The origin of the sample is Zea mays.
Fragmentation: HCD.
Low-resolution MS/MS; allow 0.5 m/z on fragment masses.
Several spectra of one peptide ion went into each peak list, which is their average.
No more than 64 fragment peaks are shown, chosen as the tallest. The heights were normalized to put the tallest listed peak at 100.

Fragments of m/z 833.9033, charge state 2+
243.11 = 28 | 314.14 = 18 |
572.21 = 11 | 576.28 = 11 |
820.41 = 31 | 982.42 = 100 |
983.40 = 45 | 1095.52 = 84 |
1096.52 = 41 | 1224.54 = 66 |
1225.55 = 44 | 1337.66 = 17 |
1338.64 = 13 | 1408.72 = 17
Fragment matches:
572.21 b5
820.41 a7
982.42 y8
983.40 y8 M+1
1095.52 y9
1096.52 y9 M+1
1224.54 y10
1225.55 y10 M+1
1337.66 y11
1338.64 y11 M+1
1408.72 y12
Match: EEALELYEDMVLGR
Reliability: high
Monoisotopic mass: 1665.7920 Da
Matched intensity: 89%
Backbone bonds with an ion: 5 of 13
Order not shown by the fragments: Y7-R14